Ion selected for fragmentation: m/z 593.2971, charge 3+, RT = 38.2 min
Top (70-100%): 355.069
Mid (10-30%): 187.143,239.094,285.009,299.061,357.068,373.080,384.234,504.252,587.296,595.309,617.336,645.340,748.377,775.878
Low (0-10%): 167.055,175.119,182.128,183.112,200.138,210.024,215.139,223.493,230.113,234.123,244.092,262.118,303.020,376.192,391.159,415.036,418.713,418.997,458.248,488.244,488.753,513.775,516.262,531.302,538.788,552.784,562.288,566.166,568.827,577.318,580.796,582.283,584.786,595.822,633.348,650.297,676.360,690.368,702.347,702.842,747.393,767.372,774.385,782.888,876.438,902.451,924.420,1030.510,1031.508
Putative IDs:
- RQVFNEQQMIQSNR (confidence 0.99)
Formula: C73H120N26O24S; Theoretical neutral mass: 1776.8689 Da; Precursor error: +0.3 ppm; Bonds covered: 10 of 13; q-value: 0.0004; From protein: Photosystem I-associated linker protein CpcL (cpcL, P74625); Location: 51-64; Organism: Synechocystis sp.; Neutral mass: 1776.869 Da; Termini: one end was not made by the enzyme; Stretches of unproven order: R1-V3, S12-N13
Ions assigned:
617.336	y5
748.377	y6
504.252	y4
587.296	precursor-18(3+)
384.234	b3
645.340	b5
876.438	y7
531.302	b4
376.192	y3
774.385	b6
175.119	y1
1031.508	b8 M+1
1030.510	b8
391.159	internal-FNE
902.451	b7

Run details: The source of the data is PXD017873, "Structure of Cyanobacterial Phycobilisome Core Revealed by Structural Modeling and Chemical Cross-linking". Sample species: Synechocystis sp. PCC 6803 substr. GT-S. The study aims to model the structure of the cyanobacterial phycobilisome core and its coupling to the photosystems. Isolated phycobilisome core preparations were cross-linked with an isotope-coded cross-linker, and the cross-links were identified by mass spectrometry. The cross-link restraints were combined with homology modeling. The sample: treatment: BS3 chemical cross-linking. Proteins were proteolysed with trypsin. Run on Q Exactive HF.